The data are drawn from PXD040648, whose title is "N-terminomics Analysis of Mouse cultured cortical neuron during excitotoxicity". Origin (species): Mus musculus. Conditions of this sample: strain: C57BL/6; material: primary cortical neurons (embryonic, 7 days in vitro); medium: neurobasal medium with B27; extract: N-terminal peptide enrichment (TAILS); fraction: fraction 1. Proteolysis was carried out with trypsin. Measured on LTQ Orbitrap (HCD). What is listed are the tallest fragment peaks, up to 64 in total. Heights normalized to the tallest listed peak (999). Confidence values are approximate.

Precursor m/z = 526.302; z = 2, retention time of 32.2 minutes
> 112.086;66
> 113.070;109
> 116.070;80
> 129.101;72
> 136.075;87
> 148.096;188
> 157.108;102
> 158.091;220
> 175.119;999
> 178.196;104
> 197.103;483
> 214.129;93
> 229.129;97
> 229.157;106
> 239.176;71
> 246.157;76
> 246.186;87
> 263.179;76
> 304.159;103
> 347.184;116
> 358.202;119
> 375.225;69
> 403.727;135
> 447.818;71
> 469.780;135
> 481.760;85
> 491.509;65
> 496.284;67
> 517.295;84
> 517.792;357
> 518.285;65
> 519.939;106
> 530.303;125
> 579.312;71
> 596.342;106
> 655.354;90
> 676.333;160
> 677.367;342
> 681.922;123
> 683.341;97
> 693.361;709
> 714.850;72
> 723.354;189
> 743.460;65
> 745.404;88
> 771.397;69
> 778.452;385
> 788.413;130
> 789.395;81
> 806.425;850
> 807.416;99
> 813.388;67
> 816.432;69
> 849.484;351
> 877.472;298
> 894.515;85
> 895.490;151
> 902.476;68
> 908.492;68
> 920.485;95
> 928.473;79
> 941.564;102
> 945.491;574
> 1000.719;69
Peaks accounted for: y1 175.119, y2 246.157, y5 530.303, y6 677.367, y7 806.425, y8 2+ 481.760, b2 246.186, b3 375.225, b5 579.312, b6 693.361, b6 2+ 347.184, b7 2+ 403.727, b8 877.472, y1-H2O 157.108, y1-NH3 158.091, y2-NH3 229.129, y7-H2O 788.413, y7-NH3 789.395, y8-NH3 945.491, b2-NH3 229.157, b3-NH3 358.202, b6-NH3 676.333, a8 849.484, parent-H2O 2+ 517.295, parent-NH3 2+ 517.792, imm(R-NH3) 112.086
Candidate: (me2+4)-GREFGNLAR
Reliability: 0.90
Modified residues: a deuterated dimethyl label on the N-terminus
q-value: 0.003
Precursor neutral mass: 1050.589 Da
Order taken from the database: none